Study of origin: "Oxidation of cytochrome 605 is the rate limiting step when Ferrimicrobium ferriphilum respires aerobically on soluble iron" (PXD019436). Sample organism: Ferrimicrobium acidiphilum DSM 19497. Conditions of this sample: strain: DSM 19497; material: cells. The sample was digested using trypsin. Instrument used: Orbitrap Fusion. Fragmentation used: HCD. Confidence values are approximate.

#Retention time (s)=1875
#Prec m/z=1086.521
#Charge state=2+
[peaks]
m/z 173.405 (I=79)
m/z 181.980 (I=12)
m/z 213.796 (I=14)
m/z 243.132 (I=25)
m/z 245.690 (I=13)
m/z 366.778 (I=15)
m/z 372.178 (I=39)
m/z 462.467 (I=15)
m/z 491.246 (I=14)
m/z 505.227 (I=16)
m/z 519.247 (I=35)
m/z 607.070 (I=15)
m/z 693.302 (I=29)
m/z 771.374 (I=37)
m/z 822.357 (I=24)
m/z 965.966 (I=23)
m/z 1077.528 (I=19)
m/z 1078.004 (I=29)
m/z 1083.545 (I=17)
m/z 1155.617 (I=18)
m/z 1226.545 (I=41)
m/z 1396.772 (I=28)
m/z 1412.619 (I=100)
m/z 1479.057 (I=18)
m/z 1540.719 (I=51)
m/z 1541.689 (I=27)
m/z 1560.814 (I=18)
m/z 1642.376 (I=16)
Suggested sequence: IEEFLKGEGFTVESTGDADK, probable, 90%
Elemental formula: C95H146N22O36
Share of listed intensity explained: 52%
Bond coverage: 9 of 19
Protein match: Uncharacterized protein (FEAC_18280, A0A0D8FTL5)
Measured neutral mass: 2171.027 Da
Order taken from the database: I1-E2, G7-E8, G9-V12, S14-T15, G16-K20
Peak annotations: {"b_2": 243.132, "b_3": 372.178, "y_5": 505.227, "b_4": 519.247, "y_7": 693.302, "y_8": 822.357, "prec-H2O(2+)": 1077.528, "prec-NH3(2+)": 1078.004, "y_12": 1226.545, "y_14": 1412.619, "y_15": 1540.719}